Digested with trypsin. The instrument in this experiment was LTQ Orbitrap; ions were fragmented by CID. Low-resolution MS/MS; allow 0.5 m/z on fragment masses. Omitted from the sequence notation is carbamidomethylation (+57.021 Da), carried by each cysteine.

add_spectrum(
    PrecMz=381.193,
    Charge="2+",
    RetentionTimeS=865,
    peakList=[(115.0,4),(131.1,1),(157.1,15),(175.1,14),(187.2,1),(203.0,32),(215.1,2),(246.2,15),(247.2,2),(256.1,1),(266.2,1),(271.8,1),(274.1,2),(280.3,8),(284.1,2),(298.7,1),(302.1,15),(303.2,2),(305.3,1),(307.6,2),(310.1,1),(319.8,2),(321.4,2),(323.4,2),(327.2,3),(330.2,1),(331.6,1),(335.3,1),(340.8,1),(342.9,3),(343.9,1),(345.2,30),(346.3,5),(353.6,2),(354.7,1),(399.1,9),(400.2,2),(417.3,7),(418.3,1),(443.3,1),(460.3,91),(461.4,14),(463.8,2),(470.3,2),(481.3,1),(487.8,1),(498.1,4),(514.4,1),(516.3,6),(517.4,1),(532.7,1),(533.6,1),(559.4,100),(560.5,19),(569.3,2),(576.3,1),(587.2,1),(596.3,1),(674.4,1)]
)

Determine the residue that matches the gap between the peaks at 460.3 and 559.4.
Taking the difference yields 99.1, in agreement with valine (V), residue mass 99.1.

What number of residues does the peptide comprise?
It has 7 residues.

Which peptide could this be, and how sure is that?
DSVPTSR
Certainty: 0.98

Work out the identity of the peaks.
y(4) (460.3), y(5) (559.4), y(5)^2+ (280.3), b(2) (203.0), b(3) (302.1), b(4) (399.1), y(1)-18 (157.1), y(3)-18 (345.2), a(3) (274.1), y(1) or a(2) (175.1), b(4) M+1 (400.2), y(4) M+1 (461.4), y(5) M+1 (560.5)

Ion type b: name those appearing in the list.
b2, b3 and b4.

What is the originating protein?
Complement C4-A (C4A, P0C0L4), residues 1527 to 1533; the same sequence is also encoded elsewhere (other genes: 1).

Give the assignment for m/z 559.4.
Assignment for m/z 559.4: y(5), i.e. the last 5 residues (VPTSR), charge 1+.